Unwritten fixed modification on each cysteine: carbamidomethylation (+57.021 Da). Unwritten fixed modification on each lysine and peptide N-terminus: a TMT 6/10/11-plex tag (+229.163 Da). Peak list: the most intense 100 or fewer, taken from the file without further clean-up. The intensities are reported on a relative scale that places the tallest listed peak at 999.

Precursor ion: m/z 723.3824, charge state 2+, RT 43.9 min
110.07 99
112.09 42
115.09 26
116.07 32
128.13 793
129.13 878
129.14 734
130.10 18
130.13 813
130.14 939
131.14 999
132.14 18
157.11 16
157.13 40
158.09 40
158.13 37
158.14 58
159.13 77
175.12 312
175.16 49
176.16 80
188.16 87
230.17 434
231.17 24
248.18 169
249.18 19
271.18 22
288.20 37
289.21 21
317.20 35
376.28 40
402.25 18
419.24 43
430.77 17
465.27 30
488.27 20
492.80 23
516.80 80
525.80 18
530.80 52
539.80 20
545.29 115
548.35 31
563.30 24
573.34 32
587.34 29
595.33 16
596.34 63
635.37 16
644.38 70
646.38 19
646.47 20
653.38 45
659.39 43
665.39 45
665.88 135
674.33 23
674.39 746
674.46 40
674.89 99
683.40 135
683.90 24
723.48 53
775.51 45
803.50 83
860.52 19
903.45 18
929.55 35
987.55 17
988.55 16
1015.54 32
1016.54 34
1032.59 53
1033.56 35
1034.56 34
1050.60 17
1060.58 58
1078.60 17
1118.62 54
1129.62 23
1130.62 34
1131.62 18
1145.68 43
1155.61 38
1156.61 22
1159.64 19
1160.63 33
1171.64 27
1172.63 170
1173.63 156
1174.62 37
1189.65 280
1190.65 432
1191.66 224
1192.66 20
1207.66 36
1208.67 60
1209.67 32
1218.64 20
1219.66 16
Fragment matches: 131.14: reporter; 130.14: reporter; 129.13: reporter; 130.13: reporter; 128.13: reporter; 674.39: parent-98^2; 129.14: reporter; 230.17: tag ion; 175.12: y1; 545.29: y5-98; 674.89: parent-98^2 isotope; 803.50: b3; 1060.58: b6-98; 530.80: b6-98^2; 775.51: a3; 419.24: y3; 112.09: imm(R-17); 158.09: y1-17; 674.46: b2; 288.20: y2; 317.20: b1; 929.55: b5-98; 465.27: b5-98^2; 587.34: b7-98^2; 231.17: tag ion isotope; 674.33: y6-98; 271.18: y2-17; 646.47: a2; 488.27: y4-98; 860.52: b4; 132.14: reporter isotope; 430.77: b4^2; 157.11: y1-18
Leading candidate: SKEGS[+79.9663]MLR, very high, 99%
Theoretical neutral mass: 1444.7515 Da; Source protein: Golgi-specific brefeldin A-resistance guanine nucleotide exchange factor 1 (GBF1, Q92538); Protein's organism: Homo sapiens; Observed mass: 1444.750 Da; Order taken from the database: none

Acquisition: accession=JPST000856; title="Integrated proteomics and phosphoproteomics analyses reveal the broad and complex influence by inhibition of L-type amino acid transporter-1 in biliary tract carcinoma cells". Sample organism: Homo sapiens. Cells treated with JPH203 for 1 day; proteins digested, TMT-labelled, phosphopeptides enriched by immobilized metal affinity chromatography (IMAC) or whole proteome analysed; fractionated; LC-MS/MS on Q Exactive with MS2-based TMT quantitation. Conditions of this sample: strain: KKU-100; material: biliary tract cancer cells; extract: IMAC phosphopeptide enrichment. Digestion of the proteins employed trypsin. Run on Q Exactive.